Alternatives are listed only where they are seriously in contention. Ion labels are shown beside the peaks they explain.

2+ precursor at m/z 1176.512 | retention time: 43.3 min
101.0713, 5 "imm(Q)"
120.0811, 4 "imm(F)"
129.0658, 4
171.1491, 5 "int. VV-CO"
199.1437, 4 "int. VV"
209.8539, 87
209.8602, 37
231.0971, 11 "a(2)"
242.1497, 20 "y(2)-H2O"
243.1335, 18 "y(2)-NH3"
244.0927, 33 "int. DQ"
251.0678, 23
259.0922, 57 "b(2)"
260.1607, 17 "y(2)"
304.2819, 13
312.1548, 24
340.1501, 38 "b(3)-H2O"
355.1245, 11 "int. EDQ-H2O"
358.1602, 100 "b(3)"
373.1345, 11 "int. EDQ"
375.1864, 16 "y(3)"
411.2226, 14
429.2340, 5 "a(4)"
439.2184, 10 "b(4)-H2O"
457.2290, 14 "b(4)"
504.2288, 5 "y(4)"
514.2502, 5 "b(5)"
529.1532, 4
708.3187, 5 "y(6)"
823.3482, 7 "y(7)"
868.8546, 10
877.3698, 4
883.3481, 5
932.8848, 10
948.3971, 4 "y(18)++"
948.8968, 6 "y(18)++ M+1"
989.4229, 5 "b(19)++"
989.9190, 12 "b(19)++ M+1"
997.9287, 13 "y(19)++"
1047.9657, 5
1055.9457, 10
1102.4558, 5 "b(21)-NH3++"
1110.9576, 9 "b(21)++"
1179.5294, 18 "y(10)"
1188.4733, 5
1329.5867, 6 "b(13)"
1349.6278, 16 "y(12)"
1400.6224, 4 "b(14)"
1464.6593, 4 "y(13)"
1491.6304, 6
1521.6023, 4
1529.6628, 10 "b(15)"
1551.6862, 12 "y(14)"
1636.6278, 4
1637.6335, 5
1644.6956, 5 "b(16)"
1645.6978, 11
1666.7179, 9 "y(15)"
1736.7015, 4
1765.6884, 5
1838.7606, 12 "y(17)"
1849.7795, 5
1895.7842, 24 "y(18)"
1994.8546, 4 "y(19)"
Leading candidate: EEVVGGDDSDGLRAEDGFEDQI
Est. probability: 0.99
Alternative assignments: none
Monoisotopic mass: 2351.0037 Da
Protein: Transcriptional repressor protein YY1 (YY1, P25490)
Residues: 110-131
Protein's organism: Homo sapiens
Measured neutral mass: 2351.009 Da
Order taken from the database: G6-D7, G11-L12, G17-F18

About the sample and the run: Source species: Homo sapiens. For these spectra the fragmentation method was HCD.